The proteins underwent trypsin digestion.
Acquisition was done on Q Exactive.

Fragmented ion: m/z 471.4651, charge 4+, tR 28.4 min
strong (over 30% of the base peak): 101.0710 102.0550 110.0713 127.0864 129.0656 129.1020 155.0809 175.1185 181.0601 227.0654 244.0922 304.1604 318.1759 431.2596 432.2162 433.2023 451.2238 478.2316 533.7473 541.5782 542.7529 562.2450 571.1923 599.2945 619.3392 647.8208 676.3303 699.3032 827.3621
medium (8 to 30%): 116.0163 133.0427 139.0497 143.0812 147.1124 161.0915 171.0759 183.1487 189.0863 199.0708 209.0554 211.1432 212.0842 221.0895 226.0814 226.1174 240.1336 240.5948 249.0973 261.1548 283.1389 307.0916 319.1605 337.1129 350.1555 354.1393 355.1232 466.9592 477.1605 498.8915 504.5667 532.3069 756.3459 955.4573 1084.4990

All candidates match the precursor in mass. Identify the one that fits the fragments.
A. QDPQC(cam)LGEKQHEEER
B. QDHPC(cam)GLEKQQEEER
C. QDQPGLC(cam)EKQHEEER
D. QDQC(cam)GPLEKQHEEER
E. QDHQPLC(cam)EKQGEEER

D
Matched b and y ion counts: 13 for A, 5 for B, 15 for C, 20 for D and 5 for E.

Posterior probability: 99%
Peak labels: a1 at 101.0710; imm E at 102.0550; imm H at 110.0713; int GP-CO at 127.0864; imm C(cam) at 133.0427; int GP at 155.0809; y1 at 175.1185; int PL-CO at 183.1487; int PL at 211.1432; b2-H2O at 226.0814; b2-NH3 at 227.0654; b2 at 244.0922; y2 at 304.1604; y7(3+) at 319.1605; y5(2+) at 350.1555; b3-H2O at 354.1393; b3-NH3 at 355.1232; y10(3+) at 432.2162; y3 at 433.2023; y11(3+) at 451.2238; parent-H2O(4+) at 466.9592; y7(2+) at 478.2316; y12(3+) at 504.5667; y8-H2O(2+) at 533.7473; y8(2+) at 542.7529; y4 at 562.2450; b5-H2O at 571.1923; y9(2+) at 599.2945; y10(2+) at 647.8208; y11(2+) at 676.3303; y5 at 699.3032; y12(2+) at 756.3459; y6 at 827.3621; y7 at 955.4573; y8 at 1084.4990